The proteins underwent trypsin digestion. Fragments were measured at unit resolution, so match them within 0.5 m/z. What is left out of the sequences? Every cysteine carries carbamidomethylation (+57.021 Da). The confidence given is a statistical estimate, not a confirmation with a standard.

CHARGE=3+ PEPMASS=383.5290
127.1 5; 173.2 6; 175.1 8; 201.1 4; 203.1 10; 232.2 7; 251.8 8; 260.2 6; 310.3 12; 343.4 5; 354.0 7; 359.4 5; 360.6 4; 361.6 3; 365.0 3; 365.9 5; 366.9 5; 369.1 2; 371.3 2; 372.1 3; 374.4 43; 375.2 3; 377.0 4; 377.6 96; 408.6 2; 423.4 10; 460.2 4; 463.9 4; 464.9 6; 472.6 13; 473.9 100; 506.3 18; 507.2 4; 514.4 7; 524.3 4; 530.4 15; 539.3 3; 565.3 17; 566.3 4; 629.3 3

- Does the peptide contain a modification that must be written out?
  Negative.

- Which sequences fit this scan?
  * AMTLDDAAGKR: 99%

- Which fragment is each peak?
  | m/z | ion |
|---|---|
| 175.1 | y(1) |
| 251.8 | y(5)++ |
| 423.4 | y(8)++ |
| 473.9 | y(9)++ |
| 539.3 | y(10)++ |
| 203.1 | b(2) |
| 310.3 | y(9)-H2O+++ |
| 530.4 | y(10)-H2O++ |
| 377.6 | prec-H2O+++ |

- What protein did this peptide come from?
  EF-hand domain-containing protein (A0A8W8IG65), residues 464 to 474; it is shared, with other genes numbering 4.

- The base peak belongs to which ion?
  The peak at m/z 473.9 is y(9)++: the last 9 residues (TLDDAAGKR), charge 2+.